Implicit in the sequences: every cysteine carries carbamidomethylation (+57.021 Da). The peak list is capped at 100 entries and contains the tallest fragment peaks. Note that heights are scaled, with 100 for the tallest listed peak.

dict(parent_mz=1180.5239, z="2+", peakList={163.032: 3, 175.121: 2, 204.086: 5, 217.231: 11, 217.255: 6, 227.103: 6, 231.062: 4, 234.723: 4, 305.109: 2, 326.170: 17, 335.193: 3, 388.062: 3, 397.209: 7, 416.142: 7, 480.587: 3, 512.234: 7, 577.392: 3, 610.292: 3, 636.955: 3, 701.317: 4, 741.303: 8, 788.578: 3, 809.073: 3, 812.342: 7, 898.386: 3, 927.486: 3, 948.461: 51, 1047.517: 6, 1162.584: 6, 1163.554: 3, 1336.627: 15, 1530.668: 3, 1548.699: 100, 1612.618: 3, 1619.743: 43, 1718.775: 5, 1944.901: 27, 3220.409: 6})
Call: DDGQPEVAPDSSDVPSENSVTSK
Certainty: 0.90
Modifications: none
Formula: C95H150N26O44
Calculated mass: 2359.0299 Da
Mass error: +1.4 ppm
Bonds covered: 8 of 22
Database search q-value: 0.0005
Source protein: Myosin-binding protein C, slow-type isoform X1 (mybpc1, A0AC58J6F6)
Location: 8-30
Organism: Danio rerio
Observed mass: 2359.033 Da
Residues the ladder does not order: G3-Q4, P5-V7, P9-D10, S11-D13, P15-V20, T21-K23
Annotation: int(PE) (227.103) | b2 (231.062) | int(PEV) (326.170) | y3 (335.193) | int(PEVA) (397.209) | b4 (416.142) | b7 (741.303) | b8 (812.342) | y9 (948.461) | y10 (1047.517) | y13 (1336.627) | y15-H2O (1530.668) | y15 (1548.699) | y16 (1619.743) | y19 (1944.901)

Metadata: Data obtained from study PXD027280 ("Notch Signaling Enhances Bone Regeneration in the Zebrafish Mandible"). The sample was obtained from Danio rerio. Sample details: material: regenerating mandible tissue. Digestion was done with trypsin. Mass spectrometer: Q Exactive HF. Processing: isotope clusters collapsed and converted to charge 1; other peaks left as measured.